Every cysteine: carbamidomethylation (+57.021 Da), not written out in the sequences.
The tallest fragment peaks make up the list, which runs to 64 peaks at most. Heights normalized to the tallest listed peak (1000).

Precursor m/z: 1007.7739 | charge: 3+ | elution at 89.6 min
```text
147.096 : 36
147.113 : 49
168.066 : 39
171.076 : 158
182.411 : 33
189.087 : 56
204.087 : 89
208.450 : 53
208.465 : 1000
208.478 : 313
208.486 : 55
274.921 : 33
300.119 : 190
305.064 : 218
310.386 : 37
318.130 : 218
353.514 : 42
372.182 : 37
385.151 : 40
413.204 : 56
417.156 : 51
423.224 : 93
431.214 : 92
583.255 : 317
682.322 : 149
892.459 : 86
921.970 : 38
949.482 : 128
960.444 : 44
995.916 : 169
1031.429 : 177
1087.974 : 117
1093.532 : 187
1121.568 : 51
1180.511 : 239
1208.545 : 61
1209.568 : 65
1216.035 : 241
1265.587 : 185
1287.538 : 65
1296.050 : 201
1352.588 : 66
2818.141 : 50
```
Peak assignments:
583.255	y4
1216.035	y24^2
1180.511	y23^2
318.130	b3
1296.050	y25^2
300.119	b3-H2O
1093.532	y10
1265.587	y12
1031.429	y20^2
995.916	y19^2
171.076	b2-H2O
682.322	y5
949.482	y8
1087.974	y21^2
423.224	y3
431.214	b4
892.459	y7
1352.588	y26^2
1287.538	y25-NH3^2
189.087	b2
413.204	b4-H2O
417.156	internal-CAGQ
147.113	y1
960.444	b9
Candidate: STELCAGQLAGGVDSCQGDSGGPLVCFEK and a sodium ion in place of a proton (+21.982 Da), position not fixed by the fragments
Match confidence: 90%
Source protein: Plasminogen (Plg, P20918)
Residues: 743-771
Organism: Mus musculus

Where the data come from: The analysed material came from Mus musculus. Sample details: material: cerebrospinal fluid. Digestion: trypsin. Acquisition details: instrument Q Exactive HF, fragmentation HCD.